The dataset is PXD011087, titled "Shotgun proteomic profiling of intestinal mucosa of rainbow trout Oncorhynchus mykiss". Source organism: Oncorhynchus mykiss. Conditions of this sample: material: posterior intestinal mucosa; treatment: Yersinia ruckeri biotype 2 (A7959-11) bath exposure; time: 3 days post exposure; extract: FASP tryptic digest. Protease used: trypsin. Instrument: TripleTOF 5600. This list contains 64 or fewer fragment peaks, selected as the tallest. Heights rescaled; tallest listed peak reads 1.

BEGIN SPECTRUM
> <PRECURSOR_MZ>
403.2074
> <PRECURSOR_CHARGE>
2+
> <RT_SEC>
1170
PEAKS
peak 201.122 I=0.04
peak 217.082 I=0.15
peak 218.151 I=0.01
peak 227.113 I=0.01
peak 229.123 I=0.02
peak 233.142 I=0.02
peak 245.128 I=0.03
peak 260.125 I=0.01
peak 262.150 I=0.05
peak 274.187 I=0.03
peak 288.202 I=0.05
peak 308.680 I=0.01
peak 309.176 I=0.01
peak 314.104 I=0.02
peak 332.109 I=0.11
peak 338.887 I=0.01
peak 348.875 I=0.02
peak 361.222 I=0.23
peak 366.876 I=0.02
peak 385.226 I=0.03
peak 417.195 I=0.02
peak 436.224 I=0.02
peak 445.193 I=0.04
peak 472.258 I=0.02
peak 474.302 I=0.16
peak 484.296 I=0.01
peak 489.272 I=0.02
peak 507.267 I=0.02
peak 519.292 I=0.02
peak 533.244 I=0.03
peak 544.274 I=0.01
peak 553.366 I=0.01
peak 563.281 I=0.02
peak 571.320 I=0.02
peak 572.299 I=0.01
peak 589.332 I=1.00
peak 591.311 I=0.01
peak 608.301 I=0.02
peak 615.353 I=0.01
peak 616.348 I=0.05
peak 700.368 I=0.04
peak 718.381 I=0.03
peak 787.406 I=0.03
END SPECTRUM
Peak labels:
- 262.150: y2 +SR
- 361.222: y3 +V
- 474.302: y4 +I
- 589.332: y5 +D
- 718.381: y6 +E
- 217.082: b2 +SE
- 332.109: b3 +D
- 445.193: b4 +I
- 245.128: y2-NH3
- 571.320: y5-H2O
- 572.299: y5-NH3
- 700.368: y6-H2O
- 314.104: b3-H2O
Top hit: SEDIVSR - secure, 99%
Modifications: none
Molecular formula: C32H56N10O14
Calculated mass: 804.3977 Da
Backbone bonds with an ion: 5 of 6
Measured neutral mass: 804.400 Da